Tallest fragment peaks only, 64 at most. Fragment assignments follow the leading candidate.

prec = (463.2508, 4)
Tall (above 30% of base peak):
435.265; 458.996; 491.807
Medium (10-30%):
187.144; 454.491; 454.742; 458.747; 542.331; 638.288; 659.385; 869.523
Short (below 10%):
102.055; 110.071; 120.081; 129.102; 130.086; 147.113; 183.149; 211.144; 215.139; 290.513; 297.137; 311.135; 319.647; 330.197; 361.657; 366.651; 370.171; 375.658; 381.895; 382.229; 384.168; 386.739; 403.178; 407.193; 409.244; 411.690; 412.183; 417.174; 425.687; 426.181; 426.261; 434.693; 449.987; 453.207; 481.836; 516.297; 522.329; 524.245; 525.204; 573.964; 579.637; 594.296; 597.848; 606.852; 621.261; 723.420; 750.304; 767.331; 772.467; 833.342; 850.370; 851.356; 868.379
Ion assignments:
- 147.113: y1 +K
- 409.244: y3 +YV
- 522.329: y4 +L
- 659.385: y5 +H
- 330.197: y5(2+)
- 772.467: y6 +L
- 386.739: y6(2+)
- 869.523: y7 +P
- 435.265: y7(2+)
- 290.513: y7(3+)
- 491.807: y8(2+) +L
- 542.331: y9(2+) +T
- 606.852: y10(2+) +E
- 579.637: y15(3+)
- 453.207: b4
- 524.245: b5 +A
- 638.288: b6 +N
- 319.647: b6(2+)
- 767.331: b7 +E
- 384.168: b7(2+)
- 868.379: b8 +T
- 434.693: b8(2+)
- 129.102: y1-18
- 130.086: y1-17
- 597.848: y10-18(2+)
- 621.261: b6-17
- 311.135: b6-17(2+)
- 750.304: b7-17
- 375.658: b7-17(2+)
- 850.370: b8-18
- 851.356: b8-17
- 425.687: b8-18(2+)
- 426.181: b8-17(2+)
- 458.747: precursor-18(4+)
- 458.996: precursor-17(4+)
- 183.149: int LP-28
- 187.144: int TL-28
- 211.144: int LP
- 215.139: int TL
- 723.420: int PLHLYV
- 102.055: immonium E
- 110.071: immonium H
Rank 1: LSHDANETLPLHLYVK, 99%
Modified residues: none | Chemical formula: C84H132N22O25 | Theoretical neutral mass: 1848.9734 Da | Precursor mass error: +0.4 ppm | Share of listed intensity explained: 80% | Backbone bonds with an ion: 12 of 15 | Stretches of unproven order: S2-D4, Y14-V15

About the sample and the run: Sample conditions: run type: standard. Ion dissociation was performed by HCD. The sample consists of synthetic peptides.